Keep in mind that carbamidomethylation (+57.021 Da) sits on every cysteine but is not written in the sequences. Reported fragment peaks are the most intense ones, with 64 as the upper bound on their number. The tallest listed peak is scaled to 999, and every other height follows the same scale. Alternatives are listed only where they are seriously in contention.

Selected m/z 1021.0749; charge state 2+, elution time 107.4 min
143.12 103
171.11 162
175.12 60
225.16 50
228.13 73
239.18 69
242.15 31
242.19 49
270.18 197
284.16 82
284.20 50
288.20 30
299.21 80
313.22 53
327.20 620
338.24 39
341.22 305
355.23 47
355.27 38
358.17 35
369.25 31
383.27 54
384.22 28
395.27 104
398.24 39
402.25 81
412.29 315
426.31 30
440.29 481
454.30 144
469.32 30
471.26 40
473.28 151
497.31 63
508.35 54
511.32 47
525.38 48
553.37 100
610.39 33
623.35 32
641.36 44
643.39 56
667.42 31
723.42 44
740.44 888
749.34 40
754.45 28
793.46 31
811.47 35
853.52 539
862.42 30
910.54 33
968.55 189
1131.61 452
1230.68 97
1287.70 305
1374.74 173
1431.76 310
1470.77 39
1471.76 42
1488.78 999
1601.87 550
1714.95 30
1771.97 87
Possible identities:
1. AVVGIIGGSGVYDLPGLANIR | almost certain, 99%
Precursor error: -0.7 ppm
Bonds covered: 18 of 20
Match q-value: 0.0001
Source protein: S-methyl-5'-thioadenosine phosphorylase (mtnP, A0A3G8M640)
Residues: 4-24
Neutral mass: 2040.135 Da
Order not shown by the fragments: A1-V2, G16-L17
Fragment annotation: 1488.78 is y15, 740.44 is y7, 327.20 is b4, 1601.87 is y16, 853.52 is y8, 440.29 is b5, 1131.61 is y10, 412.29 is a5, 1431.76 is y14, 1287.70 is y12, 341.22 is int GIIG, 270.18 is b3, 968.55 is y9, 1374.74 is y13, 171.11 is b2, 473.28 is y4, 143.12 is a2, 553.37 is b6, 1230.68 is y11, 1771.97 is y18, 402.25 is y3, 299.21 is a4, 228.13 is int NI, 175.12 is y1, 643.39 is y6, 383.27 is int VGII, 284.20 is int GII, 242.19 is a3, 525.38 is a6, 723.42 is y7-NH3, 1471.76 is y15-NH3, 1470.77 is y15-H2O, 811.47 is b10, 610.39 is b7, 910.54 is b11, 242.15 is int GLA, 793.46 is b10-H2O, 369.25 is int VVGI, 667.42 is b8, 288.20 is y2, 1714.95 is y17, 754.45 is b9

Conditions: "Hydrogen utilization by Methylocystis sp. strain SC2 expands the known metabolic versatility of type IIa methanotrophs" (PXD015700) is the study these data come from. Species of origin: Methylocystis hydrogenophila. Digested with trypsin. The experiment used Q Exactive as its mass spectrometer.